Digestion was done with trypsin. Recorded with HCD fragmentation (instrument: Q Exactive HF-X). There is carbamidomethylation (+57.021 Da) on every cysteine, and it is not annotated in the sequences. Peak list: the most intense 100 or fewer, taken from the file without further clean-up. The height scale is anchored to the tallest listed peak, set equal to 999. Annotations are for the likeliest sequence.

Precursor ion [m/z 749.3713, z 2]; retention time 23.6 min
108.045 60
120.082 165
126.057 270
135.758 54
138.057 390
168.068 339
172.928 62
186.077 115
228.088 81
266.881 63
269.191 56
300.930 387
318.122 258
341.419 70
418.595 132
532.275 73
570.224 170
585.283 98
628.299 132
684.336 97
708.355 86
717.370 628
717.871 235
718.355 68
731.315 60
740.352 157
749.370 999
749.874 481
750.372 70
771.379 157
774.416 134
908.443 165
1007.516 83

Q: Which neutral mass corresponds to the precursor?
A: Result 1496.728 Da; calc: (m/z − 1.00728) × 2.

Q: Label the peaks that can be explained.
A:
585.283 y_5
628.299 y_11++
684.336 y_6
717.370 precursor-CH4SO++
717.871 precursor-CH4SO++ isotope
740.352 precursor-H2O++
749.370 precursor++
749.874 precursor++ isotope
750.372 precursor++ 2nd isotope
771.379 y_7
908.443 y_8
1007.516 y_9

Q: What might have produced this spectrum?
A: IETM(+15.99)VHSVGHSER, confident, 99%

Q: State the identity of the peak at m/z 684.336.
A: Identity of m/z 684.336: y_6 - the last 6 residues (VGHSER), charge 1+.

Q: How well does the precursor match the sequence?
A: With a calculated m/z of 749.3594, the error comes to +15.9 ppm.